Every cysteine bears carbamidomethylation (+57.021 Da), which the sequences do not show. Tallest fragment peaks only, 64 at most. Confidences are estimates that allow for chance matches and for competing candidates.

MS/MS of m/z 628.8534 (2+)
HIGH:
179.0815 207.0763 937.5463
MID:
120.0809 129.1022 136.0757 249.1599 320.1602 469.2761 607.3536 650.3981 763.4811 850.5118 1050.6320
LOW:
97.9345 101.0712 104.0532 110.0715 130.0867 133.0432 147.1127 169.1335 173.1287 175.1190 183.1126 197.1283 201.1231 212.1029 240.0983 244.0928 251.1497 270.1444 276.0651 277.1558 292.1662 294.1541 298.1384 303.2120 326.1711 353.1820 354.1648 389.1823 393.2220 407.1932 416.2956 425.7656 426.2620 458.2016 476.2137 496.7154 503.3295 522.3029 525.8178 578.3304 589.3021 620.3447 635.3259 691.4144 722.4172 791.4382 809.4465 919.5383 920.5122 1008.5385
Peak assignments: 147.1127 (y1); 303.2120 (y2); 416.2956 (y3); 503.3295 (y4); 650.3981 (y5); 763.4811 (y6); 850.5118 (y7); 937.5463 (y8); 469.2761 (y8(2+)); 1050.6320 (y9); 525.8178 (y9(2+)); 207.0763 (b1); 320.1602 (b2); 407.1932 (b3); 129.1022 (y1-H2O); 130.0867 (y1-NH3); 919.5383 (y8-H2O); 920.5122 (y8-NH3); 389.1823 (b3-H2O); 476.2137 (b4-H2O); 589.3021 (b5-H2O); 179.0815 (a1); 292.1662 (a2); 620.3447 (prec-NH3(2+)); 173.1287 (int(LS-CO)); 183.1126 (int(LS-H2O)); 201.1231 (int(LS)); 120.0809 (imm(F)); 136.0757 (imm(Y))
First choice: (+43.01)-YLSSLFSLRK
Conf.: 0.85
Other possibilities: anything else (0.15)
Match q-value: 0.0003
Observed mass: 1255.692 Da
Residues the ladder does not order: none

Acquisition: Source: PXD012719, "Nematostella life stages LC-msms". The material is from Nematostella vectensis. Proteins were cut into peptides with trypsin. MS2 spectra: HCD, acquired on Q Exactive.